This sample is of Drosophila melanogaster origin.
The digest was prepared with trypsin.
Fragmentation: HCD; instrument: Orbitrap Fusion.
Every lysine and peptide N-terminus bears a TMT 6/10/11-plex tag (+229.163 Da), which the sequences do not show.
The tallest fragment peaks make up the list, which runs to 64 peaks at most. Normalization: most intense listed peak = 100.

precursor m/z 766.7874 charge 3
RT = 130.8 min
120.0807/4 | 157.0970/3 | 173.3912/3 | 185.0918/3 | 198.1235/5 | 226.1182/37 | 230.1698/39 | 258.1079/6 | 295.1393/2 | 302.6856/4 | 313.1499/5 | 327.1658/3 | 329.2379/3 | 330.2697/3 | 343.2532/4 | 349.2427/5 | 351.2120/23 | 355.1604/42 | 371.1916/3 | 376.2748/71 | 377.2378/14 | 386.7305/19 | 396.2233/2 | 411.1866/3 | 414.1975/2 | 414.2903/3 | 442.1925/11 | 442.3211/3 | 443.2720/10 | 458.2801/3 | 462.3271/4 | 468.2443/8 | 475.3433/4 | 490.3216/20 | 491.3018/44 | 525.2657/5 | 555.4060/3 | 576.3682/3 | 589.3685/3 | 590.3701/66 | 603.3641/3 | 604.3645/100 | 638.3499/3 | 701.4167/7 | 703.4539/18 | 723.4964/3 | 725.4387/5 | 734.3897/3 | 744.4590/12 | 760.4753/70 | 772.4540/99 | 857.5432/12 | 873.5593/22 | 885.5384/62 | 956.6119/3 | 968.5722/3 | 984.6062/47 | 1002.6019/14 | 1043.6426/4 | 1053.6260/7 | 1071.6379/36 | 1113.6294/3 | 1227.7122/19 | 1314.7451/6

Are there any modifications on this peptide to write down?
Modifications to report: none.

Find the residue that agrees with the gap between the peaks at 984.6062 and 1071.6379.
Delta = 87.0317; match: serine (S) (residue mass 87.0320).

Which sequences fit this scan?
FINPAIVSPQELGIVDK
Certainty: 0.99
Could also be: none found

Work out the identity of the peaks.
120.0807 = immonium F | 157.0970 = int SP-CO | 185.0918 = int SP | 198.1235 = int PQ-CO | 226.1182 = int PQ | 230.1698 = tag ion | 258.1079 = int QE | 295.1393 = int SPQ-H2O | 313.1499 = int SPQ | 349.2427 = a1 | 355.1604 = int PQE | 371.1916 = int QEL | 376.2748 = y1 | 377.2378 = b1 | 396.2233 = int INPA | 442.1925 = int SPQE | 462.3271 = a2 | 468.2443 = int PQEL | 490.3216 = b2 | 491.3018 = y2 | 525.2657 = int PQELG | 576.3682 = a3 | 590.3701 = y3 | 604.3645 = b3 | 638.3499 = int PQELGI | 701.4167 = b4 | 703.4539 = y4 | 744.4590 = a5 | 760.4753 = y5 | 772.4540 = b5 | 857.5432 = a6 | 873.5593 = y6 | 885.5384 = b6 | 956.6119 = a7 | 984.6062 = b7 | 1002.6019 = y7 | 1043.6426 = a8 | 1053.6260 = b8-H2O | 1071.6379 = b8 | 1113.6294 = y8-NH3 | 1227.7122 = y9 | 1314.7451 = y10

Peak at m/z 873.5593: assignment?
The signal at m/z 873.5593 corresponds to y6, namely the last 6 residues (LGIVDK), charge 1+.

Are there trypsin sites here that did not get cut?
No missed cleavages.

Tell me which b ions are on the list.
b1, b2, b3, b4, b5, b6, b7 and b8.